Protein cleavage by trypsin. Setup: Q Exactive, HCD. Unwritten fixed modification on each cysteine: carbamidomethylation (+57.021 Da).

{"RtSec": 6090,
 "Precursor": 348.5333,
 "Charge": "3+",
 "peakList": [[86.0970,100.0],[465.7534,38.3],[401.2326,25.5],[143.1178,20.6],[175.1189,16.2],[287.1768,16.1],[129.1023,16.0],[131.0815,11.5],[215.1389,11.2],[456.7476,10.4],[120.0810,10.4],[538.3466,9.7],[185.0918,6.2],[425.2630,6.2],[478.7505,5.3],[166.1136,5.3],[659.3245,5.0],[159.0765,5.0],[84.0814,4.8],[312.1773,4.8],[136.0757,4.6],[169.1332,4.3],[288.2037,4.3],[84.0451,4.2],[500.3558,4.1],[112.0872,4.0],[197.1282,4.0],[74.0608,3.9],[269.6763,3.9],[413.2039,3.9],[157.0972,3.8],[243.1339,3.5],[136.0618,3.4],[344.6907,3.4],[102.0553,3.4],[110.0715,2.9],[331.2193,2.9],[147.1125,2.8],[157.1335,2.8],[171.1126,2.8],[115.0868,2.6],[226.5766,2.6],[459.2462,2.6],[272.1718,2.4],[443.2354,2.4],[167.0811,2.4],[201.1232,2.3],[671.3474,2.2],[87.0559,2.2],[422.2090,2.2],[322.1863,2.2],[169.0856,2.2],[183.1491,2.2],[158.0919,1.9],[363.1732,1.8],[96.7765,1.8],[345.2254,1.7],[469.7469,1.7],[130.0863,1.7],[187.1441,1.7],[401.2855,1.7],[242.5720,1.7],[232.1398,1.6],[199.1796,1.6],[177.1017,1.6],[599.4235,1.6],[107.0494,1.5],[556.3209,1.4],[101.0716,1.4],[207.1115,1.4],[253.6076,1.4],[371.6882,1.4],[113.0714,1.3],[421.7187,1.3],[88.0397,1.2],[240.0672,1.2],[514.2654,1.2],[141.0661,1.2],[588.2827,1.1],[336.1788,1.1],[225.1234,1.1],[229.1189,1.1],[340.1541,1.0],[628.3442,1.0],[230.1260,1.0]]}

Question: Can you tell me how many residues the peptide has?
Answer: The peptide has 8 residues.

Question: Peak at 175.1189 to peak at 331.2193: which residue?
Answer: Subtraction gives 156.1004, which matches the residue mass of arginine (R) (156.1011).

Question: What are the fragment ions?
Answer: y1 +R at 175.1189; y2 +R at 331.2193; y2²⁺ at 166.1136; y4²⁺ +LE at 287.1768; y5²⁺ +D at 344.6907; y6²⁺ +L at 401.2326; y7²⁺ +E at 465.7534; b2 +IE at 243.1339; y1-NH3 at 158.0919; y3-NH3 at 443.2354; y4-NH3 at 556.3209; y5-NH3 at 671.3474; y5-NH3²⁺ at 336.1788; y7-H2O²⁺ at 456.7476; b2-H2O at 225.1234; a2 at 215.1389; int. LD-CO at 201.1232; int. LD at 229.1189; int. DLER at 514.2654; Imm-E-H2O at 84.0451; Imm-L/I at 86.0970; Imm-D at 88.0397; Imm-E at 102.0553; Imm-R-NH3 at 112.0872

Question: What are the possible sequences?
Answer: IELDLERR
Reliability: 0.99
Next best: none found

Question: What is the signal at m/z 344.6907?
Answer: m/z 344.6907 is identified as y5²⁺, representing the last 5 residues (DLERR), charge 2+.

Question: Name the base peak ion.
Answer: Peak at m/z 86.0970, assigned Imm-L/I: the immonium ion of leucine or isoleucine.